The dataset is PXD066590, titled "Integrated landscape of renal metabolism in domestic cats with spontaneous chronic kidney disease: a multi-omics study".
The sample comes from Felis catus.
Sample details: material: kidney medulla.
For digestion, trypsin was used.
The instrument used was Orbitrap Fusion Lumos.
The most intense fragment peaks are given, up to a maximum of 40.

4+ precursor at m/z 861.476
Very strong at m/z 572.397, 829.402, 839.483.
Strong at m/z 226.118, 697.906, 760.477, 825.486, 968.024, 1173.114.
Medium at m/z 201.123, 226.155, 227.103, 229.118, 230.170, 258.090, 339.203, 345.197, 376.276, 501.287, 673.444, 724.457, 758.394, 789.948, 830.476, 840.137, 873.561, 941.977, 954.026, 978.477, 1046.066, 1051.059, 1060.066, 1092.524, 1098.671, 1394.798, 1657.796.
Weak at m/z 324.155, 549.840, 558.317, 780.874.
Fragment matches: y1 at 376.276; y3 at 572.397; y4 at 673.444; y5 at 760.477; y6 at 873.561; y8 at 1098.671; y8^2 at 549.840; b1 at 345.197; b3 at 501.287; b10 at 1394.798; b10^2 at 697.906; b12^2 at 789.948; b13^2 at 839.483; b15^2 at 968.024; b17^2 at 1060.066; b19^2 at 1173.114; b13-18^2 at 830.476; b17-18^2 at 1051.059; internal IS at 201.123; internal PQ at 226.118; internal PE at 227.103; internal PC[+57.0215] at 258.090; internal PEP at 324.155; internal PQI at 339.203; intact tag at 230.170
Proposed peptide: [+229.1629]-DVGPPSPASK[+229.1629]PSVPC[+57.0215]PSPEPQISTPVK[+229.1629], 0.99
PTMs: a TMT 6/10/11-plex tag on the N-terminus, a TMT 6/10/11-plex tag on K10, carbamidomethylation on C15 and a TMT 6/10/11-plex tag on K27; Formula: C145[13C]12H255N34[15N]3O46S; Backbone bonds with an ion: 13 of 26; Species: Felis catus; Neutral mass: 3441.875 Da